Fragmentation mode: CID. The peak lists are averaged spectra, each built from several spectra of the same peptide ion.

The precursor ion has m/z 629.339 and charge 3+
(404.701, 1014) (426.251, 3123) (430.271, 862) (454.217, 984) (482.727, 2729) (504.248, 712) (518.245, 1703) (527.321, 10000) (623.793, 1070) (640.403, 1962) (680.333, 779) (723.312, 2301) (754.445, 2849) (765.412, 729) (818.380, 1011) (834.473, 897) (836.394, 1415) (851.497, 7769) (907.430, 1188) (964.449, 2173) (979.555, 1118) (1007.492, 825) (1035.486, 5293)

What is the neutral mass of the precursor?
Using (m/z − 1.00728) × 3, the mass is 1884.995 Da.

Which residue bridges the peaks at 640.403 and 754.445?
Gap: 114.042 | Match: asparagine (N) | Residue mass: 114.043

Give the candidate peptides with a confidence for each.
1) FVHHDSIAGAPNLPIAAR (99%)

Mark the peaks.
y4 (430.271); y5 (527.321); y6 (640.403); y7 (754.445); y8 (851.497); y8 2+ (426.251); y10 (979.555); b6 (723.312); b7 (836.394); b8 (907.430); b8 2+ (454.217); b9 (964.449); b9 2+ (482.727); b10 (1035.486); b10 2+ (518.245); b12 2+ (623.793); b13 2+ (680.333); y8-NH3 (834.473); b7-H2O (818.380); a10 (1007.492)